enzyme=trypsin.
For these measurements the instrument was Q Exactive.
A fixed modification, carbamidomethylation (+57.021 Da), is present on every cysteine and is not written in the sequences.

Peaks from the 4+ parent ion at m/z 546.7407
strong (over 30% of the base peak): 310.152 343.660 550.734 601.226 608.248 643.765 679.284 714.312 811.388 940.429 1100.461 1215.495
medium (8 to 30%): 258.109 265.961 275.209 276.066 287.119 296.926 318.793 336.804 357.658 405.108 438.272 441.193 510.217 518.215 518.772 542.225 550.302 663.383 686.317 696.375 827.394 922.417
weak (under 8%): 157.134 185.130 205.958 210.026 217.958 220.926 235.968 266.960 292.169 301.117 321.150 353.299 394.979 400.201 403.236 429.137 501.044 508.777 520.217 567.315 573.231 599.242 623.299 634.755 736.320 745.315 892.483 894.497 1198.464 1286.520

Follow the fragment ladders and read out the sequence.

Since the precursor at m/z 546.7407 has charge 4+, its neutral mass is 2182.934 Da.

y ions: C-terminus first, starting mass water plus a proton (19.018):
y2 275.209: +256.191 = perhaps K + K
y3 438.272: +163.063 = Y
y4 567.315: +129.043 = E
y6 811.388: +244.073 = maybe D + E, or M(+15.99) + P; order not shown
y7 940.429: +129.041 = E
y8 1100.461: +160.032 = C(+57.02)
y9 1215.495: +115.034 = D
y10 1286.520: +71.025 = A
Step from the final y ion to the whole peptide (MH+): 897.42 = a stretch of undetermined residues

b ions read from the N-terminal end; the starting point is a proton (1.007):
b 310.152: +309.145 = a stretch of undetermined residues
b 441.193: +131.041 = M
b 601.226: +160.033 = C(+57.02)
b 714.312: +113.086 = L/I
b 827.394: +113.082 = L/I

Joining the ladders at b 827.394 and y 1286.520: 71.03 = A

Reading, N- to C-terminus: <309.145>MCLLAADCE<244.073>EY<256.191> (unresolved stretches are given as masses). Each L may be isoleucine.

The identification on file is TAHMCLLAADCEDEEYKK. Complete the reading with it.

TAH weighs 309.144, for the gap of 309.145.
DE weighs 244.070, for the gap of 244.073.
KK weighs 256.190, for the gap of 256.191.
The whole peptide comes to 2182.933 Da, against 2182.934 measured.

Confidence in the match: 99%
Peak identities:
- y2, 275.209
- y3, 438.272
- y4, 567.315
- y6, 811.388
- y7, 940.429
- y8, 1100.461
- y8^2, 550.734
- y9, 1215.495
- y9^2, 608.248
- y10, 1286.520
- y10^2, 643.765
- y11^2, 679.284
- b3, 310.152
- b4, 441.193
- b5, 601.226
- b5^2, 301.117
- b6, 714.312
- b6^2, 357.658
- b7, 827.394
- y7-H2O, 922.417
- y8-NH3^2, 542.225
- y9-NH3, 1198.464
- y9-H2O^2, 599.242
- y10-H2O^2, 634.755
- a5, 573.231
- a6, 686.317
- internal LA-CO, 157.134
- internal LA, 185.130
- internal AAD, 258.109
- internal DC, 276.066
- internal YK, 292.169
- internal DCE, 405.108
- internal HMC, 429.137